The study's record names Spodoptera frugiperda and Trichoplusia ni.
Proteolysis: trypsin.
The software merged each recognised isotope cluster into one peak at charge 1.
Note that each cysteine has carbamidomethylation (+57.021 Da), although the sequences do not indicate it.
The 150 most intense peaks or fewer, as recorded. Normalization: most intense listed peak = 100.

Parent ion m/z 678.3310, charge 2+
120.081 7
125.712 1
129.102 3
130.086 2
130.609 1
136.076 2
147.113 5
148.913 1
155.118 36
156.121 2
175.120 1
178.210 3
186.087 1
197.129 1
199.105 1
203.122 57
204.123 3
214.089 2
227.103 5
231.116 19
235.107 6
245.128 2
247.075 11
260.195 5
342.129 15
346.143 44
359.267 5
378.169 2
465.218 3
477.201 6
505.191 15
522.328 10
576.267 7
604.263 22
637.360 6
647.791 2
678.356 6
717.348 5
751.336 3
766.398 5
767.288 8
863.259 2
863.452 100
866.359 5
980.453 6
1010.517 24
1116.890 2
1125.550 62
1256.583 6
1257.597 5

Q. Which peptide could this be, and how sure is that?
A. VMDFPEDYVLK
Confidence: confident, 99%
Not ruled out: none

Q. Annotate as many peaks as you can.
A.
* 147.11 = y1
* 260.20 = y2
* 359.27 = y3
* 522.33 = y4
* 637.36 = y5
* 766.40 = y6
* 863.45 = y7
* 1010.52 = y8
* 1125.55 = y9
* 1256.58 = y10
* 231.12 = b2
* 346.14 = b3
* 129.10 = y1-H2O
* 130.09 = y1-NH3
* 203.12 = a2
* 227.10 = internal PE
* 245.13 = internal FP
* 247.08 = internal MD
* 342.13 = internal PED
* 378.17 = internal DYV
* 505.19 = internal PEDY
* 604.26 = internal PEDYV
* 717.35 = internal PEDYVL
* 120.08 = immonium F
* 136.08 = immonium Y
* 204.12 = a2 13C
* 1257.60 = y10 13C

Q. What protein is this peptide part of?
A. 39S ribosomal protein L13, mitochondrial (LOC113504948, A0A7E5WSJ0, Trichoplusia ni), residues 168 to 178.